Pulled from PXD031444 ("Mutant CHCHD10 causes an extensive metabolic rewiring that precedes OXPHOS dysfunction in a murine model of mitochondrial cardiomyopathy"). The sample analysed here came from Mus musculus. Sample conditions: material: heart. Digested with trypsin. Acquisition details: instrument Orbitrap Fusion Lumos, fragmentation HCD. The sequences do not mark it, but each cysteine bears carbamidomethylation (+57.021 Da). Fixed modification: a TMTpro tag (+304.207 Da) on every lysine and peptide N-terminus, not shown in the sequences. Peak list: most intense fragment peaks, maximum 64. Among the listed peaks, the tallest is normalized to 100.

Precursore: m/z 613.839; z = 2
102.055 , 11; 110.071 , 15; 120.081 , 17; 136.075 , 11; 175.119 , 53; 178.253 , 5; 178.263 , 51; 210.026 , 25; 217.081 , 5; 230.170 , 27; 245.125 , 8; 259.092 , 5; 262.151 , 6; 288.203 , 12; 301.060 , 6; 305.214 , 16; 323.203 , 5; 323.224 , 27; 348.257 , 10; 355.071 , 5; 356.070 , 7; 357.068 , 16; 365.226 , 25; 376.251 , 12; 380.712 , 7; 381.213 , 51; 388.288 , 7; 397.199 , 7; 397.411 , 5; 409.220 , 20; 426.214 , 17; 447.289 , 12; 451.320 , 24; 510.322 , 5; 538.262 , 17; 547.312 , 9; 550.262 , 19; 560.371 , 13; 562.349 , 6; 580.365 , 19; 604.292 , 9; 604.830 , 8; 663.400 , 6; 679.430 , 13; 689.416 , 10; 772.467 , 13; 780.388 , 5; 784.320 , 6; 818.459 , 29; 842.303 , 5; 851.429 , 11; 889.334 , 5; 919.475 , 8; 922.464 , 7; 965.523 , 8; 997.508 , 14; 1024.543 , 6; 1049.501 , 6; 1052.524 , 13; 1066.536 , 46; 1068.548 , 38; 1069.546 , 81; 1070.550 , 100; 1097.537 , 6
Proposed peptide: AALEEFSR
Certainty: very high
PTMs: only the fixed ones; Elemental formula: C48[13C]7H88N12[15N]2O17; Calculated monoisotopic mass: 1225.6627 Da; Intensity explained: 26%; Cleavages seen: 7 of 7; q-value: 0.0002; From protein: SWI/SNF complex subunit SMARCC1 (Smarcc1, P97496); Location: 716-723; Precursor neutral mass: 1225.663 Da; Order taken from the database: none
What each peak is:
102.06  E immonium
120.08  F immonium
175.12  y1
245.13  y2-NH3
262.15  y2
305.21  intact tag
348.26  a1
376.25  b1
409.22  y3
426.21  y7 2+
447.29  b2
538.26  y4
560.37  b3
604.83  parent-H2O 2+
689.42  b4
780.39  y6
818.46  b5
851.43  y7
965.52  b6